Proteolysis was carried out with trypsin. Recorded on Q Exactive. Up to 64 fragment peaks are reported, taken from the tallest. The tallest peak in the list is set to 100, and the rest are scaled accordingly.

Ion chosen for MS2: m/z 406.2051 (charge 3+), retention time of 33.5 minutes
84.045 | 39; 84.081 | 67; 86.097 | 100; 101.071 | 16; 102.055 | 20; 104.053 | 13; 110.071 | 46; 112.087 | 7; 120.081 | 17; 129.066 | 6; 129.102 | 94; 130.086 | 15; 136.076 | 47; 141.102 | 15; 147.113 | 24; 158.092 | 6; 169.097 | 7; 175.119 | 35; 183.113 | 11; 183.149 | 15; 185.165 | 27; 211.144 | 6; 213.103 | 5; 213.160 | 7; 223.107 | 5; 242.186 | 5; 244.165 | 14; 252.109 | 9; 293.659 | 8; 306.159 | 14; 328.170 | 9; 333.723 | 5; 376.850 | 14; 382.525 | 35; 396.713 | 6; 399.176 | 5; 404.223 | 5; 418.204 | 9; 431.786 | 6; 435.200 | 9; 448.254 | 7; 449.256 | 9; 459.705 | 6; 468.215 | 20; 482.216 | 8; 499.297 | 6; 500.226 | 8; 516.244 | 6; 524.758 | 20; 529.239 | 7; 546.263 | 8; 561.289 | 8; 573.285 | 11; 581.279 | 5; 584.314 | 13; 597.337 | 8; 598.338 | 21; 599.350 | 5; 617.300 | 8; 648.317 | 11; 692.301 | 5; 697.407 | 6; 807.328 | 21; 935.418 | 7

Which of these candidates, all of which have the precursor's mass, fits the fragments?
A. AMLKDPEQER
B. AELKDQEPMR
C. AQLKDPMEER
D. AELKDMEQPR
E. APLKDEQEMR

E, sequence APLKDEQEMR. Totals of matched b and y ions: 2 for A, 3 for B, 2 for C, 2 for D and 10 for E.

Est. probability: 0.99
Marked peaks:
mz,ion
175.119,y1 +R
306.159,y2 +M
435.200,y3 +E
692.301,y5 +EQ
807.328,y6 +D
935.418,y7 +K
468.215,y7^2+
524.758,y8^2+ +L
573.285,y9^2+ +P
382.525,y9^3+
169.097,b2 +AP
158.092,y1-17
459.705,y7-17^2+
516.244,y8-17^2+
141.102,a2
84.045,immonium E-18
84.081,immonium K-17
86.097,immonium L/I
101.071,immonium Q
102.055,immonium E
104.053,immonium M
112.087,immonium R-17